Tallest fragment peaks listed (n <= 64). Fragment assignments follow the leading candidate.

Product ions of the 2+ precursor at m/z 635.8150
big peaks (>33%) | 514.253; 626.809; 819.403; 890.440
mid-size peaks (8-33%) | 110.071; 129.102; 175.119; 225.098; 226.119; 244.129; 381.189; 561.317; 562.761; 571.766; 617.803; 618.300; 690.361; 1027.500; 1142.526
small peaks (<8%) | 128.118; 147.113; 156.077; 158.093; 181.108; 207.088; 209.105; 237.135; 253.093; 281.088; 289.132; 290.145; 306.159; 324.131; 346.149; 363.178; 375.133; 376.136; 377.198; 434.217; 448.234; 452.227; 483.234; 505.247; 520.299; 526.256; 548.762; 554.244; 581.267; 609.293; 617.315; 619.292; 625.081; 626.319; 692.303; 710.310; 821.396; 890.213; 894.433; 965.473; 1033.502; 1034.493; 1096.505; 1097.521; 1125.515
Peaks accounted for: 175.119: y1 +R | 306.159: y2 +M | 377.198: y3 +A | 448.234: y4 +A | 561.317: y5 +L | 690.361: y6 +E | 819.403: y7 +E | 890.440: y8 +A | 1027.500: y9 +H | 514.253: y9^2 | 1142.526: y10 +N[Deamidated] | 571.766: y10^2 | 244.129: b2 +KN[Deamidated] | 381.189: b3 +H | 452.227: b4 +A | 581.267: b5 +E | 710.310: b6 +E | 894.433: b8 +LA | 965.473: b9 +A | 483.234: b9^2 | 1096.505: b10 +M | 548.762: b10^2 | 158.093: y1-NH3 | 289.132: y2-NH3 | 505.247: y9-H2O^2 | 562.761: y10-H2O^2 | 226.119: b2-H2O | 363.178: b3-H2O | 434.217: b4-H2O | 692.303: b6-H2O | 626.809: precursor-H2O^2 | 181.108: internal HA-CO | 209.105: internal HA | 225.098: internal N[Deamidated]H-CO | 253.093: internal N[Deamidated]H | 324.131: internal N[Deamidated]HA | 110.071: imm. H
Sequence: KN[Deamidated]HAEELAAMR (confident)
Modified residues: deamidation on N2; Molecular formula: C52H87N17O18S; Calculated monoisotopic mass: 1269.6136 Da; Precursor mass error: +1.5 ppm; Bonds covered: 10 of 10; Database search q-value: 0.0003

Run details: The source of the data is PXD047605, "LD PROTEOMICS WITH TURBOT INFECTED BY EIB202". The sample originates from Scophthalmus maximus. Digestion protease: trypsin. These are HCD spectra acquired on Q Exactive HF.